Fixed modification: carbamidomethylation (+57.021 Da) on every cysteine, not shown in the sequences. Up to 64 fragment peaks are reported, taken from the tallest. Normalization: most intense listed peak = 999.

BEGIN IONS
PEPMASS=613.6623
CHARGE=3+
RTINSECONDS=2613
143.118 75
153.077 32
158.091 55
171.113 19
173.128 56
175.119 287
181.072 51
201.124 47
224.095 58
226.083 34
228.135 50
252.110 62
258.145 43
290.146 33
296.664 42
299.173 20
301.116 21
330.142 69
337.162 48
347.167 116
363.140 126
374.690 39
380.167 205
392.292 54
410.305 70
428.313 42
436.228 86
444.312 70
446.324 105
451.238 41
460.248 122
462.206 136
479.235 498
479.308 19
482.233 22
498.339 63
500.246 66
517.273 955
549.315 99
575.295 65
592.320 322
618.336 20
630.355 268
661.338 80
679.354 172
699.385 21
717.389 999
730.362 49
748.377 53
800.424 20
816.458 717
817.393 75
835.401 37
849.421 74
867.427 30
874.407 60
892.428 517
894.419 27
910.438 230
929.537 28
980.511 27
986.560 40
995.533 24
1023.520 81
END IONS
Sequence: [Carbamyl]-HAQVISSSGIVSLGIGDR
Certainty: 90%
PTMs: carbamylation on the N-terminus; Chemical formula: C77H131N25O27; Calculated mass: 1837.9646 Da; Matched intensity: 85%; Bonds covered: 16 of 17; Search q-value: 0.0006; Species: Mus musculus; Precursor neutral mass: 1837.965 Da
Labelled peaks: y1 (175.12), y2 (290.15), y3 (347.17), y4 (460.25), y5 (517.27), y6 (630.36), y7 (717.39), y8 (816.46), y9 (929.54), y10 (986.56), b1 (181.07), b2 (252.11), b3 (380.17), b4 (479.24), b5 (592.32), b5++ (296.66), b6 (679.35), b9 (910.44), b10 (1023.52), y1-NH3 (158.09), y3-NH3 (330.14), y5-NH3 (500.25), y7-H2O (699.39), b3-NH3 (363.14), b4-NH3 (462.21), b5-NH3 (575.30), b6-H2O (661.34), b7-H2O (748.38), b7-H2O++ (374.69), b8-H2O (835.40), b9-H2O (892.43), a1 (153.08), a4 (451.24), a10 (995.53), internal-GI-CO (143.12), internal-GI (171.11), internal-IS-CO (173.13), internal-IS (201.12), internal-QV (228.14), internal-SGI (258.15), internal-AQV (299.17)

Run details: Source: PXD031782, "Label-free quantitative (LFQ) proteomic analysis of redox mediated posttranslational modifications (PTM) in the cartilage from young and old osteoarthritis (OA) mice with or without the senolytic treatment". Species of origin: Mus musculus. The sample: strain: C57BL/6; material: knee joint cartilage; health: osteoarthritis (anterior cruciate ligament transection). Digestion of the proteins employed trypsin. The instrument used was Q Exactive HF.